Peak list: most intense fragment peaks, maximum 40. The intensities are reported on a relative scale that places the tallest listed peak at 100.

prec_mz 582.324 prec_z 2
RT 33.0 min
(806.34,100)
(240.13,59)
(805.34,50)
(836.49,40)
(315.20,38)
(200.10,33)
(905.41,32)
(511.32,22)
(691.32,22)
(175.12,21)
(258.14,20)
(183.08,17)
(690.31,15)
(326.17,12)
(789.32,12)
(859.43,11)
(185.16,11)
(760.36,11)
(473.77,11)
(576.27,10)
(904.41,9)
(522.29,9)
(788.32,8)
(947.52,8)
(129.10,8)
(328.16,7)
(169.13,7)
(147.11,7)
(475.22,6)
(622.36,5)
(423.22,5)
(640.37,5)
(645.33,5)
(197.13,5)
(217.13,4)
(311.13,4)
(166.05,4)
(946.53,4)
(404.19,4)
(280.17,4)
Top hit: AQQPVEPVPAK (secure)
Modified residues: none | Intensity explained: 35% | Backbone bonds with an ion: 6 of 10 | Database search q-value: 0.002 | Observed mass: 1162.633 Da
Explained peaks: 129.10: y1-18, 147.11: y1, 183.08: b2-17, 200.10: b2, 311.13: b3-17, 315.20: y3, 326.17: int(PVE), 328.16: b3, 423.22: int(PVEP), 473.77: y9-18(2+), 511.32: y5, 522.29: int(PVEPV), 622.36: y6-18, 640.37: y6, 836.49: y8, 946.53: y9-18, 947.52: y9-17

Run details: The sample under study is from Marchantia polymorpha. Enzyme: trypsin. Acquisition: HCD on Orbitrap Exploris 480.